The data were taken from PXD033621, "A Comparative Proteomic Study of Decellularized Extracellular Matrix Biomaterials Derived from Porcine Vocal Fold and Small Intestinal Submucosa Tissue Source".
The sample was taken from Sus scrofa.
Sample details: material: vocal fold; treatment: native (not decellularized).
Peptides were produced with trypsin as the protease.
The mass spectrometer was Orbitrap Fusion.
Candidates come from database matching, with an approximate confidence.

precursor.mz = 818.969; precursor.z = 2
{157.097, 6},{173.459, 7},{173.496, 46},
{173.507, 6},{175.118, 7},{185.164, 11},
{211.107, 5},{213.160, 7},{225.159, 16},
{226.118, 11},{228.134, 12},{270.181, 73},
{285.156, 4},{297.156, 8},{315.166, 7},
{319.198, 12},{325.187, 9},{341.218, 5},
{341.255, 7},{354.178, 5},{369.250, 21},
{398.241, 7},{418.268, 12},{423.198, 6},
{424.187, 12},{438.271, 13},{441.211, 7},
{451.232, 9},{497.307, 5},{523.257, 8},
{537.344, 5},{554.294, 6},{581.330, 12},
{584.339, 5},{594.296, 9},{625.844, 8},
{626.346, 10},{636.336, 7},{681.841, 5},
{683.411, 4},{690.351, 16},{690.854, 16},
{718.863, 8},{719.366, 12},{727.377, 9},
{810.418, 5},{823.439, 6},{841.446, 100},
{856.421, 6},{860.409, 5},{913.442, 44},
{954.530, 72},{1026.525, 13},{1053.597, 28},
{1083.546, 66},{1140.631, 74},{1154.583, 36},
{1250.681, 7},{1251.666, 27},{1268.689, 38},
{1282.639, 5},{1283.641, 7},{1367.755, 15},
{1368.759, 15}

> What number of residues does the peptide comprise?
It has 15 residues.

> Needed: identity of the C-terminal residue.
That is lysine (K).

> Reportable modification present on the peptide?
None to report.

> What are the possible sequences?
GVIVQSVLPYYVATK
Posterior probability: 99%
Other candidates: none found

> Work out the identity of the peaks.
319.198 -> y3 +ATK, 418.268 -> y4 +V, 581.330 -> y5 +Y, 841.446 -> y7 +PY, 954.530 -> y8 +L, 1053.597 -> y9 +V, 1140.631 -> y10 +S, 1268.689 -> y11 +Q, 1367.755 -> y12 +V, 157.097 -> b2 +GV, 270.181 -> b3 +I, 369.250 -> b4 +V, 497.307 -> b5 +Q, 584.339 -> b6 +S, 683.411 -> b7 +V, 823.439 -> y7-H2O, 1250.681 -> y11-H2O, 1251.666 -> y11-NH3, 625.844 -> y11-H2O^2+, 341.255 -> a4, 185.164 -> int. VI-CO, 213.160 -> int. VI, 228.134 -> int. VQ, 297.156 -> int. VQS-H2O, 315.166 -> int. VQS, 341.218 -> int. IVQ, 424.187 -> int. PYY, 523.257 -> int. PYYV, 594.296 -> int. PYYVA, 626.346 -> y11-H2O^2+ isotope, 1368.759 -> y12 isotope